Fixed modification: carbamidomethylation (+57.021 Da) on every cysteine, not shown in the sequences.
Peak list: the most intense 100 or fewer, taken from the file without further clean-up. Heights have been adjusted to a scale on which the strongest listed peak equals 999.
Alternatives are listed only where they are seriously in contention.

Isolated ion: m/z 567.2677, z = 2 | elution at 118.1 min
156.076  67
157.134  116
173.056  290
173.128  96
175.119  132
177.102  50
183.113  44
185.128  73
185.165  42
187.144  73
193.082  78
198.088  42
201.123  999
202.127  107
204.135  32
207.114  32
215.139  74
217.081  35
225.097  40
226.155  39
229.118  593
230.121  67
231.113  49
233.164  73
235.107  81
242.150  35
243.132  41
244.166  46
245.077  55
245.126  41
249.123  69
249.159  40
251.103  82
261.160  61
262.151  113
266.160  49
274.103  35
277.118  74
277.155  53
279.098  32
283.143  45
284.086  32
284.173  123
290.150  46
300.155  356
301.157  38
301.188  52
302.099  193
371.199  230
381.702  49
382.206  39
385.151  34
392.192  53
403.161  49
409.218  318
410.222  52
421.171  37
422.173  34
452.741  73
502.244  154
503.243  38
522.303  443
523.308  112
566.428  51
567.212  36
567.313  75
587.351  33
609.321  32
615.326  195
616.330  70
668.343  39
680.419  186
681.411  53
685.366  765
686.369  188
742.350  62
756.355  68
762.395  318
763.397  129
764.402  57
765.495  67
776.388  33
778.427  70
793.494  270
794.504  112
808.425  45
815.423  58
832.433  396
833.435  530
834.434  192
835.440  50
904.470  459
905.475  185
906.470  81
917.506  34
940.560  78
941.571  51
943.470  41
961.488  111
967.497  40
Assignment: GDEFYLFSR
P(correct): 99%
Chemical formula: C53H72N12O16
Theoretical neutral mass: 1132.5189 Da
Precursor mass error: +1.7 ppm
Explained intensity: 27%
Bonds covered: 7 of 8
Protein: Probable DNA ligase (lig, O67398)
Order taken from the database: G1-D2
Annotation: {"685.366": "y5", "522.303": "y4", "832.433": "y6", "409.218": "y3", "173.056": "b2", "302.099": "b3", "686.369": "y5 M+1", "175.119": "y1", "262.151": "y2", "523.308": "y4 M+1", "392.192": "y3-NH3", "410.222": "y3 M+1", "943.470": "y7-H2O", "245.126": "y2-NH3", "668.343": "y5-NH3", "274.103": "a3", "284.086": "b3-H2O"}
Probable co-eluting peptide: DLAAFIMSHK, charge 2, m/z 566.80; its peaks: b2 229.118, y2 284.173, b3 300.155, y4 502.244, y5 615.326, y6 762.395, y7 833.435, y8 904.470

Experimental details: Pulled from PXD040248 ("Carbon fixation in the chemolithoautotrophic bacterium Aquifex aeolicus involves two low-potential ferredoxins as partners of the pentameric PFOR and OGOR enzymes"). This sample is of Aquifex aeolicus origin. Experimental condition: strain: VF5; material: cells; medium: SME mineral medium with thiosulfate under H2/CO2; time: late exponential phase; extract: total protein extract (5% SDS), S-Trap digestion. Peptides were produced with trypsin as the protease. The instrument was Q Exactive, and the fragmentation method was HCD.